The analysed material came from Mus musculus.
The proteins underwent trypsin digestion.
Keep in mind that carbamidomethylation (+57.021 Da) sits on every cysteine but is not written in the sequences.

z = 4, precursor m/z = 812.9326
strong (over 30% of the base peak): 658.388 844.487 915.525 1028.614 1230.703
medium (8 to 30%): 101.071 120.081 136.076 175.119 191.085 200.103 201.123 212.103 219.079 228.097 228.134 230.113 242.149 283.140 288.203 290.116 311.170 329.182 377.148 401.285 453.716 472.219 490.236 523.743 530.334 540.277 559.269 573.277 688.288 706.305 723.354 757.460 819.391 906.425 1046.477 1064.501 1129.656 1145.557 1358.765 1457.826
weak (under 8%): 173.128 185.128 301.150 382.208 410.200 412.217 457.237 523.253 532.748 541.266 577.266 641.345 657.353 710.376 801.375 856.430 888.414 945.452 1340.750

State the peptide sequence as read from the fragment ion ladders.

A precursor at m/z 812.9326 with charge 4+ means a neutral mass of 3247.701 Da.

The y series is read from the C-terminus and starts from water plus a proton (19.018):
y1 175.119: +156.101 = R
y2 288.203: +113.084 = L/I
y3 401.285: +113.082 = L/I
y4 530.334: +129.049 = E
y5 658.388: +128.054 = Q
y6 757.460: +99.072 = V
y7 844.487: +87.027 = S
y8 915.525: +71.038 = A
y9 1028.614: +113.089 = L/I
y10 1129.656: +101.042 = T
y11 1230.703: +101.047 = T
y12 1358.765: +128.062 = Q
y13 1457.826: +99.061 = V
What is left from the last y ion to MH+: 1790.88 = residues left unassigned

Here is the b series, read from the N-terminus and starting from a proton (1.007):
b2 219.079: +218.072 = a gap (could be A + M(+15.99), or M + S, in either order)
b3 290.116: +71.037 = A
b4 377.148: +87.032 = S
b5 490.236: +113.088 = L/I
b6 577.266: +87.030 = S
b7 706.305: +129.039 = E
b8 819.391: +113.086 = L/I
b9 906.425: +87.034 = S
b11 1064.501: +158.076 = a gap (could be A + S, or G + T, in either order)

Given the precursor mass, the b ion at 1064.501 and the y ion at 1457.826 break bonds that are 727.39 apart: residues left unassigned

The steps fix {218.072}ASLSELS{158.076}{727.39}VQTTLASVQELLR, where a mass stands for residues that they leave open. Mass does not tell L from I, so L stands for either.

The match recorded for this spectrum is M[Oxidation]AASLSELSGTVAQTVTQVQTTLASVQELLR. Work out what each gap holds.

218.072: M[Oxidation]A, 218.073 by calculation
158.076: GT, 158.069 by calculation
727.39: VAQTVTQ, 727.386 by calculation
Its calculated mass is 3247.697 Da, and the precursor gives 3247.701.

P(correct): 99%
Fragment assignments: 915.525 (y8) | 844.487 (y7) | 1230.703 (y11) | 658.388 (y5) | 1028.614 (y9) | 1358.765 (y12) | 1129.656 (y10) | 219.079 (b2) | 1046.477 (b11-H2O) | 230.113 (QT internal) | 757.460 (y6) | 175.119 (y1) | 706.305 (b7) | 290.116 (b3) | 819.391 (b8) | 329.182 (QTV internal) | 530.334 (y4) | 101.071 (imm. Q) | 1457.826 (y13) | 288.203 (y2) | 212.103 (QT-H2O internal) | 191.085 (a2) | 228.134 (QV internal) | 200.103 (AQ internal) | 283.140 (AQT-H2O internal) | 201.123 (SL internal) | 401.285 (y3) | 490.236 (b5) | 1145.557 (b12-H2O) | 688.288 (b7-H2O) | 1064.501 (b11) | 472.219 (b5-H2O) | 311.170 (QTV-H2O internal) | 377.148 (b4) | 906.425 (b9) | 301.150 (AQT internal) | 173.128 (SL-CO internal) | 801.375 (b8-H2O) | 1340.750 (y12-H2O) | 457.237 (TQVQ internal) | 577.266 (b6) | 888.414 (b9-H2O) | 185.128 (LA internal)